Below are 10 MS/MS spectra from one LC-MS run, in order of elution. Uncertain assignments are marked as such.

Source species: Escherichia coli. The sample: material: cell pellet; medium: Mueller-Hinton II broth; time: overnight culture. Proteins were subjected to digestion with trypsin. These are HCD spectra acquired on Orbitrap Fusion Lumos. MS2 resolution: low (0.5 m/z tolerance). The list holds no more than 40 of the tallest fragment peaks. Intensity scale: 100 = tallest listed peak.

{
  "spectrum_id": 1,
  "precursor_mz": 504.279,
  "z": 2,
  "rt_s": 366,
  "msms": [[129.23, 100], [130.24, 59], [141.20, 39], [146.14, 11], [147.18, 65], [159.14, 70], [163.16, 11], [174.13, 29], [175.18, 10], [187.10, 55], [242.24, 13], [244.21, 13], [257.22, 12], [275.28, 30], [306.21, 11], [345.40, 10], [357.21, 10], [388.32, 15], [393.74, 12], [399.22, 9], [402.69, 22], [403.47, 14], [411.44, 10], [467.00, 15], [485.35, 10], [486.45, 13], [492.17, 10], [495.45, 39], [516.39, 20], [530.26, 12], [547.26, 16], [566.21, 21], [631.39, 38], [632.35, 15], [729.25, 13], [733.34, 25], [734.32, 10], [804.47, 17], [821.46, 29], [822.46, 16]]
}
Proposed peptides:
1. GEW(kyn)DKIKK (0.90)
Elemental formula: C45H74N12O14 | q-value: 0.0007 | Species: Escherichia coli
Fragment matches: y1 = 147.18; a2 = 159.14; b2 = 187.10; y2-18 = 257.22; y2 = 275.28; y3 = 388.32; y6^2+ = 411.44; b4 = 492.17; parent-18^2+ = 495.45; y4 = 516.39; y5 = 631.39; y5 isotope = 632.35; b6 = 733.34; b6 isotope = 734.32; y6-17 = 804.47; y6 = 821.46; y6 isotope = 822.46

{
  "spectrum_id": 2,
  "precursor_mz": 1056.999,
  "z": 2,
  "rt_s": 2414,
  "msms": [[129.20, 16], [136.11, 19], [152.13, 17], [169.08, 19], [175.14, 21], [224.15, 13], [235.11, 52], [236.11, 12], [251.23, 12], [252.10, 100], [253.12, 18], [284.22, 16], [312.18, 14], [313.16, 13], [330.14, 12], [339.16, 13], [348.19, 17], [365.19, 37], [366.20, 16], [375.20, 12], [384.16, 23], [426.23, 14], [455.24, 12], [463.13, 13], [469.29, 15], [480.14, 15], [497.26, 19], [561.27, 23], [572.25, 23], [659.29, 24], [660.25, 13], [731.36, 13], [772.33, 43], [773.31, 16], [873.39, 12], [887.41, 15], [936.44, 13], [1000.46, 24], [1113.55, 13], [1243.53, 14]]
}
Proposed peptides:
1. NHLN(deam)GNGVEIIDISPM(ox)GC(cam)R (0.60)
2. N(deam)HLNGNGVEIIDISPM(ox)GC(cam)R (0.10)
3. NHLNGN(deam)GVEIIDISPM(ox)GC(cam)R (0.05)
4. none of these (0.25)
Fragment matches (best match): y1 = 175.14; a2 = 224.15; b2-17 = 235.11; b2 = 252.10; b3-17 = 348.19; b3 = 365.19; y3-17 = 375.20; b4-17 = 463.13; b4 = 480.14; b9 = 936.44

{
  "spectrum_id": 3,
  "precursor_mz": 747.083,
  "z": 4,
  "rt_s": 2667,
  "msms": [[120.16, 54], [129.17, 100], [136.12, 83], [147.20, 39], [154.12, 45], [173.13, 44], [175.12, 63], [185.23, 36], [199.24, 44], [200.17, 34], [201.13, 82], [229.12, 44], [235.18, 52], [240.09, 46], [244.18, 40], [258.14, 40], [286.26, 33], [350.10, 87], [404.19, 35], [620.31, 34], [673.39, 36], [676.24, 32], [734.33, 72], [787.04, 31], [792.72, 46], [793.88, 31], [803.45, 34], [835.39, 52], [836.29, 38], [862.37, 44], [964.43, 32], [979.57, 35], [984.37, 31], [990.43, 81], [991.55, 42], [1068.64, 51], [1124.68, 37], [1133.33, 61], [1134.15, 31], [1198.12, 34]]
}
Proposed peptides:
1. SM(ox)DLEQEC(cam)EQLREELNETNSETKR picked at isotope +1 (0.45)
2. SM(ox)DLEQ(deam)EC(cam)EQLREELNETNSETKR (0.15)
3. SM(ox)DLEQEC(cam)EQ(deam)LREELNETNSETKR (0.10)
4. SM(ox)DLEQEC(cam)EQLREELN(deam)ETNSETKR (0.10)
5. none of these (0.20)
Species: Escherichia coli
Fragment matches (best match): y1 = 175.12; b2 = 235.18; b3 = 350.10; y3 = 404.19; y5 = 620.31; y6 = 734.33; y13^2+ = 803.45; y7 = 835.39; y8 = 964.43; y17^2+ = 1068.64; y18^2+ = 1133.33

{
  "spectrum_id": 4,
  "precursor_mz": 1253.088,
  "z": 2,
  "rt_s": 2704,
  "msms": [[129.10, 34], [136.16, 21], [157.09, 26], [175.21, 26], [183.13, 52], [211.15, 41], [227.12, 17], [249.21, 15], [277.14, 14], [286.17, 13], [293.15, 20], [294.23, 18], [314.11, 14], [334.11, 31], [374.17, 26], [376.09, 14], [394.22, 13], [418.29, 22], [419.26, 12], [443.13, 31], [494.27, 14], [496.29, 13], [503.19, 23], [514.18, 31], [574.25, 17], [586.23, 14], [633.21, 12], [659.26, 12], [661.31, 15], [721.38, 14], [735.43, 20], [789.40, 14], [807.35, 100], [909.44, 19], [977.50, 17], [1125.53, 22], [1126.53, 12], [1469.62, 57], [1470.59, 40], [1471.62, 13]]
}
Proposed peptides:
1. GVEPIYETM(ox)PGW(kyn)SESTFGVKDR (0.85)
2. none of these (0.15)
Elemental formula: C110H165N27O38S | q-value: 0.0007 | Species: Escherichia coli
Fragment matches: a2 = 129.10; immonium Y = 136.16; b2 = 157.09; y1 = 175.21; b3 = 286.17; y3 = 418.29; b5 = 496.29; y5 = 574.25; b6 = 659.26; y6 = 721.38; y13^2+ = 735.43; y8 = 909.44; y10 = 1125.53; y10 isotope = 1126.53; y13 = 1469.62; y13 isotope = 1470.59

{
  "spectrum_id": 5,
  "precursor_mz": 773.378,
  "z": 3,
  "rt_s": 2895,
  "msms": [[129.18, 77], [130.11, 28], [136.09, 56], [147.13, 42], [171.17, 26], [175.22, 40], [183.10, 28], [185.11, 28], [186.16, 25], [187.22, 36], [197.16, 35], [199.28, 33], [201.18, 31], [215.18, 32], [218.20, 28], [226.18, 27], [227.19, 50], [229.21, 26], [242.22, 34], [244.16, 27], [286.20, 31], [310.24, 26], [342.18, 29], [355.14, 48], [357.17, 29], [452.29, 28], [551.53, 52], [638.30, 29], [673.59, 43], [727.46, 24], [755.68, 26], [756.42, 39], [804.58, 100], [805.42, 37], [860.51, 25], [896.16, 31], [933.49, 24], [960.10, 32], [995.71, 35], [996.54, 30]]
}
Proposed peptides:
1. AGLDPEQPPKTW(kyn)QDLADYAAK (0.35)
2. none of these (0.65)
Fragment matches: b2 or y1-18 = 129.18; immonium Y = 136.09; y1 = 147.13; y2-17 = 201.18; y2 = 218.20; b3 = 242.22; b4 = 357.17; y4 = 452.29; y6 = 638.30; y13^2+ = 755.68; y14^2+ = 804.58

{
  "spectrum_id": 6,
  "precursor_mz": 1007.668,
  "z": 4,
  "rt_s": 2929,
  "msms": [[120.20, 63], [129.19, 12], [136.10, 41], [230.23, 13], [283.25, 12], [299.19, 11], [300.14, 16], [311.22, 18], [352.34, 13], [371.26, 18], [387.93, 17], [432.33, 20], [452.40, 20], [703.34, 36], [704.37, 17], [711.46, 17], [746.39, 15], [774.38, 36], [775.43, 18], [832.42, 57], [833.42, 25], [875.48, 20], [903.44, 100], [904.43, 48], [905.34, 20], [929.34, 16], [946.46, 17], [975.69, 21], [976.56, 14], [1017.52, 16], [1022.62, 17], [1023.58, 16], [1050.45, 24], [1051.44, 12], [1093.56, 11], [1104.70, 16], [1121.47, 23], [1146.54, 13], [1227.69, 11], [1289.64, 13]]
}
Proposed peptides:
1. RVDTC(cam)AAEFATDTAYM(ox)YSTYEEEC(cam)EANPSTDREK picked at isotope +1 (0.60)
2. none of these (0.40)
Fragment matches: immonium F = 120.20; immonium Y = 136.10; b6^2+ = 352.34; b3 = 371.26; b7^2+ = 387.93; y3 = 432.33; b8^2+ = 452.40; b6 = 703.34; b6 isotope = 704.37; a7 or b14-18^2+ = 746.39; b7 = 774.38; b7 isotope = 775.43; y7 = 832.42; y7 isotope = 833.42; b8 = 903.44; b8 isotope = 904.43; y8 = 946.46; y9 = 1017.52; b9 = 1050.45; b9 isotope = 1051.44; a10 = 1093.56; y18^2+ = 1104.70; b10 = 1121.47; y10 = 1146.54; y11-17 = 1289.64

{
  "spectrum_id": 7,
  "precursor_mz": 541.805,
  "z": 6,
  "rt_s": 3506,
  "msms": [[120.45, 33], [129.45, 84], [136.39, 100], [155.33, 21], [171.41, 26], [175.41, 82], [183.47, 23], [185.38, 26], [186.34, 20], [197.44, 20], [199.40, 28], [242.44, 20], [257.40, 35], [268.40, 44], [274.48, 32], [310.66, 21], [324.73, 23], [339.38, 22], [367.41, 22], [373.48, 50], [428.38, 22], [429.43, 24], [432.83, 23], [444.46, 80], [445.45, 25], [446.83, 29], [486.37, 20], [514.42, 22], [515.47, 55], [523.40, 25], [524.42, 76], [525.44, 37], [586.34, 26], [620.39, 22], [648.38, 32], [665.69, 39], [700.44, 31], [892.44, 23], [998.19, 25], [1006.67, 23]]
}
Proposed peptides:
1. KIPAHM(ox)IIIASHRPDITTYLLGSNAAAVVR picked at isotope +1 (0.35)
2. none of these (0.65)
Fragment matches: immonium Y = 136.39; y1 = 175.41; b2 = 242.44; y2 = 274.48; b3 = 339.38; y3 = 373.48; y4 = 444.46; y4 isotope = 445.45; y5 = 515.47; y6 = 586.34; y7 = 700.44; b18^2+ = 1006.67

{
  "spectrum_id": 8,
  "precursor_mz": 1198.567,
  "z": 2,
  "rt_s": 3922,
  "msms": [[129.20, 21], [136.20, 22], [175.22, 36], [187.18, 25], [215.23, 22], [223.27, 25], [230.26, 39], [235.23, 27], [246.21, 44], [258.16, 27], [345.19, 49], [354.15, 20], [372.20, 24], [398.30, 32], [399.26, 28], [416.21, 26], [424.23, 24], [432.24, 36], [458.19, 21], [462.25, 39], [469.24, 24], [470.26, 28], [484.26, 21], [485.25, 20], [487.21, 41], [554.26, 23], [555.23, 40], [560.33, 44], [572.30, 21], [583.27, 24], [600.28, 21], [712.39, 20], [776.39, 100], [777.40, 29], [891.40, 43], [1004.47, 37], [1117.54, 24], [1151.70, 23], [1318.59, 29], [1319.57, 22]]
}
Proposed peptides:
1. AANDDLLNSFW(diox)LLDSEKGEAR (0.85)
2. none of these (0.15)
Elemental formula: C103H158N28O38 | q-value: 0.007 | Species: Escherichia coli
Fragment matches: y1 = 175.22; y2 = 246.21; b4-18 = 354.15; b4 = 372.20; y4 = 432.24; b5-18 = 469.24; b5-17 = 470.26; b5 = 487.21; y5 = 560.33; a6 = 572.30; b6-17 = 583.27; b6 = 600.28; y7 = 776.39; y7 isotope = 777.40; y8 = 891.40; y9 = 1004.47; y10 = 1117.54; y11-17 = 1318.59; y11-17 isotope = 1319.57

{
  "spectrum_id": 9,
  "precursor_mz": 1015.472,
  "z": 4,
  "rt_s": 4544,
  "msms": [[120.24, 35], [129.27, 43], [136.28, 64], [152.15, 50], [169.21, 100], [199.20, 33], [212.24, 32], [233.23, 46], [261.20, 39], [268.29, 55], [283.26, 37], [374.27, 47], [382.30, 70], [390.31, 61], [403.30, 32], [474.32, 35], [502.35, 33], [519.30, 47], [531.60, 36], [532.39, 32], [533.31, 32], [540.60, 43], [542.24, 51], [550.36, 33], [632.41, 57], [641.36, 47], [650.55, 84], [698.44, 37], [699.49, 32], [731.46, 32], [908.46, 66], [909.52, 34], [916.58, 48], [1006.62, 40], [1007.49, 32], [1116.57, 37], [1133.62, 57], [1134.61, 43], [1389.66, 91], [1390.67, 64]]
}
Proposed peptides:
1. M(ox)IEAC(cam)DENTIGVVPTFGVTYTGNYEFPQ(deam)PLHDALDK (0.40)
2. none of these (0.60)
Fragment matches: immonium F = 120.24; immonium Y = 136.28; a2 = 233.23; b2 = 261.20; b3 = 390.31; y9^2+ = 519.30; y11^2+ = 641.36; y6 = 698.44; y8 = 908.46; y8 isotope = 909.52; y20^2+ = 1133.62; y10 = 1134.61; b25^2+ = 1389.66

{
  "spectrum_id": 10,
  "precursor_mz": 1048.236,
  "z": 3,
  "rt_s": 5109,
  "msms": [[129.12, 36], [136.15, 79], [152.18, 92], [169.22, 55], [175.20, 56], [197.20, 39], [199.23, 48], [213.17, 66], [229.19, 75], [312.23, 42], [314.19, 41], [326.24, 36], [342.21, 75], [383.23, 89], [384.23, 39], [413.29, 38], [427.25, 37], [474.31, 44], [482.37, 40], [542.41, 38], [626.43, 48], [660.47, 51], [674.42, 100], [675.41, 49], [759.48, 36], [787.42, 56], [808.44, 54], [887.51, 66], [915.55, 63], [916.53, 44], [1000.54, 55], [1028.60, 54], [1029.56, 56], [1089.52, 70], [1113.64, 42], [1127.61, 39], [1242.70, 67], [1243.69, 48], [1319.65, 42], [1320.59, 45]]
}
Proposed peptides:
1. IITDVHEPSQAQPVADVVDVIQLPAFLAR picked at isotope +1 (0.85)
2. none of these (0.15)
Elemental formula: C142H229N37O43 | Species: Escherichia coli
Fragment matches: y1 = 175.20; a2 = 199.23; b5 = 542.41; b12^2+ = 660.47; y6 = 674.42; y6 isotope = 675.41; y7 = 787.42; b7 = 808.44; b8-18 = 887.51; y8 = 915.55; y8 isotope = 916.53; y9 = 1028.60; y10 = 1127.61; y11 = 1242.70; y11 isotope = 1243.69; b12 = 1319.65